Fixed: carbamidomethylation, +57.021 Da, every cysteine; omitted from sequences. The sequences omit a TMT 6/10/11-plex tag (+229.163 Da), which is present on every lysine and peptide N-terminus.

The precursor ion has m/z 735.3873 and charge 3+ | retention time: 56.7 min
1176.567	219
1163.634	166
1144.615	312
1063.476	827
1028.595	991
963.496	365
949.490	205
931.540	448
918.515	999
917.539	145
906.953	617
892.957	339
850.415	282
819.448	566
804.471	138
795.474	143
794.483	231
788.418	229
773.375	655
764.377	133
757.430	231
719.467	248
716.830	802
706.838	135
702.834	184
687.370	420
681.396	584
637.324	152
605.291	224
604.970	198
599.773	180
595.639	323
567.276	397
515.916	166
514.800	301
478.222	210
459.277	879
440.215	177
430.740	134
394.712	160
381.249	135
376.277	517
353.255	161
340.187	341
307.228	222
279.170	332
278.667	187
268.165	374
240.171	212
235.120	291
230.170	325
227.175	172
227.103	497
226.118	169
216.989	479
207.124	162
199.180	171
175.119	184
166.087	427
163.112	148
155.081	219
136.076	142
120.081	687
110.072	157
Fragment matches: none made
Peptide candidates: no reliable match
Measured neutral mass: 2203.140 Da

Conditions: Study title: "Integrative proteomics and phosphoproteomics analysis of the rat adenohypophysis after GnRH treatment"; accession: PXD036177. Taxon: Rattus norvegicus. Recorded for this sample: material: adenohypophysis; multiplexed conditions: negative control and GnRH (gonadorelin) treated. The sample was digested using trypsin. Acquisition details: instrument Q Exactive HF, fragmentation HCD.